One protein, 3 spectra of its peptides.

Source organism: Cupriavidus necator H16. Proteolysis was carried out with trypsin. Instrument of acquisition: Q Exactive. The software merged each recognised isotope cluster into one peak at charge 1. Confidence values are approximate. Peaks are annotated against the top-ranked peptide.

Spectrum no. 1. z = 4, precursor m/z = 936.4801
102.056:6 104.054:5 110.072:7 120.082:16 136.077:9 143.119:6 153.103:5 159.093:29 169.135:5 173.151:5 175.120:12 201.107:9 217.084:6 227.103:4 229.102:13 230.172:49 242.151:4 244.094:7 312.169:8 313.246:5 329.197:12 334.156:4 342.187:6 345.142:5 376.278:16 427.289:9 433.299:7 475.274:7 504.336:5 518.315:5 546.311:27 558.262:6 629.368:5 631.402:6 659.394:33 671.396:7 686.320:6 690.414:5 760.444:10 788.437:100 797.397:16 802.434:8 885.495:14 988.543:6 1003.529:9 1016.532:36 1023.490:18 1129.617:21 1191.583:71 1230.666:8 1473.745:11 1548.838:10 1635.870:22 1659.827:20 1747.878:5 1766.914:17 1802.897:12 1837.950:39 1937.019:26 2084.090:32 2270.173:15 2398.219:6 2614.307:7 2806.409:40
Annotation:
102.056: imm(E)
104.054: imm(M)
120.082: imm(F)
136.077: imm(Y)
159.093: imm(W)
175.120: y1
201.107: internal PM-CO
217.084: internal TD
227.103: internal EP
229.102: internal PM
230.172: whole tag
244.094: internal DQ
312.169: y3-NH3
329.197: y3
334.156: internal WF
342.187: internal PML
345.142: internal TDQ
475.274: b3
518.315: a4
546.311: b4
558.262: internal PMLTD
631.402: a5
659.394: b5
686.320: internal PMLTDQ
760.444: a6
788.437: b6
797.397: y7
885.495: b7
988.543: a8
1016.532: b8
1023.490: y9
1129.617: b9
1191.583: y11
1230.666: b10
1473.745: b12
1548.838: y12
1635.870: y13
1659.827: b13
1747.878: b28-NH3++
1766.914: y14
1837.950: y15
1937.019: y16
2084.090: y17
2270.173: y18
2398.219: y19
2614.307: y21
Peptide matches:
- [TMT6plex]-TGSAIEPMLTDQWFVAMSK[TMT6plex]PAPEGTFYPGR, almost certain

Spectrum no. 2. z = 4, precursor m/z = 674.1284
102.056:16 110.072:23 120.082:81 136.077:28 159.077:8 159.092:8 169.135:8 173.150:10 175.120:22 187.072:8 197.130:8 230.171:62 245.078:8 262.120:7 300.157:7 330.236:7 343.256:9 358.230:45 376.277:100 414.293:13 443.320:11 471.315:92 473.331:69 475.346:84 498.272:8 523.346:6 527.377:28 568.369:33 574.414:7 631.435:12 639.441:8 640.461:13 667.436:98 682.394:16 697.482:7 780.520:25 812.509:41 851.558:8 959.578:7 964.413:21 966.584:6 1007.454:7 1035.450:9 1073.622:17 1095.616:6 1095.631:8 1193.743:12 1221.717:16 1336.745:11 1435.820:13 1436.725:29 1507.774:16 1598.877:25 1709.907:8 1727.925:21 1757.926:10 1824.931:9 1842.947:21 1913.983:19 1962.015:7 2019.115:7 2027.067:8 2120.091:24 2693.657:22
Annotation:
102.056: imm(E)
120.082: imm(F)
136.077: imm(Y)
159.077: internal GT
169.135: internal PV-CO
187.072: internal AD
197.130: internal PV
230.171: whole tag
245.078: internal DE
300.157: internal IAD
330.236: a1
358.230: b1
376.277: y1
443.320: a2
471.315: b2
475.346: y2
568.369: b3
574.414: y3
631.435: y4
639.441: a4
667.436: b4
780.520: b5
851.558: b6
966.584: b7
1095.631: b8
1221.717: y9
1336.745: y10
1435.820: y11
1598.877: y12
1709.907: y13-H2O
1727.925: y13
1757.926: b13
1824.931: y14-H2O
1842.947: y14
1913.983: y15
1962.015: b15
2027.067: y16
2120.091: b17
Peptide matches:
- [TMT6plex]-QIPVIADEYVDREFGTGVVK[TMT6plex], almost certain

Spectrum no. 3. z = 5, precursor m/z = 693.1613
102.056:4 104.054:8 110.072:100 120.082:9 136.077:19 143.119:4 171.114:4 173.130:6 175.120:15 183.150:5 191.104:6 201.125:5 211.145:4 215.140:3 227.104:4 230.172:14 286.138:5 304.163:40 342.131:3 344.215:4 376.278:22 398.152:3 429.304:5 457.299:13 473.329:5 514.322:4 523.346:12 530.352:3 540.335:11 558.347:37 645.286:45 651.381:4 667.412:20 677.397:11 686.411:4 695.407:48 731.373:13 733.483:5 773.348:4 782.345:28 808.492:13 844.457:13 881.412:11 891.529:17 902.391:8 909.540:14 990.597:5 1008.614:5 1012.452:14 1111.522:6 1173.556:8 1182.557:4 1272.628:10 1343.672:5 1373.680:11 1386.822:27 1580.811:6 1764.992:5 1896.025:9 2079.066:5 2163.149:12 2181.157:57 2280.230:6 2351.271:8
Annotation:
102.056: imm(E)
104.054: imm(M)
110.072: imm(H)
143.119: internal GL-CO
171.114: internal GL
173.130: internal TV-CO
175.120: y1
201.125: internal TV
215.140: internal LT
227.104: internal PE
230.172: whole tag
286.138: internal LGD
304.163: y2
342.131: internal PED
344.215: b2
429.304: a3
457.299: b3
530.352: a4
540.335: b4-H2O
558.347: b4
645.286: y5
667.412: a5
677.397: b5-H2O
695.407: b5
782.345: y6
808.492: b6
881.412: y7
891.529: b7-H2O
909.540: b7
990.597: b8-H2O
1008.614: b8
1012.452: y8
1111.522: y9
1182.557: y10
1764.992: b15
1896.025: b16
2163.149: b19-H2O
2181.157: b19
2280.230: b20
2351.271: b21
Peptide matches:
- [TMT6plex]-GGLTHLTVATTRPETMLGDVAVMVHPEDER, almost certain

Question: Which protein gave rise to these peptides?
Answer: Valine--tRNA ligase (valS, Q0K841).

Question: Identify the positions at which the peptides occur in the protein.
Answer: GGLTHLTVATTRPETMLGDVAVMVHPEDER (217-246), QIPVIADEYVDREFGTGVVK (263-282), TGSAIEPMLTDQWFVAMSKPAPEGTFYPGR (358-387).

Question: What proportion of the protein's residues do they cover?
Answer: 80 of the 955 residues, or 8%.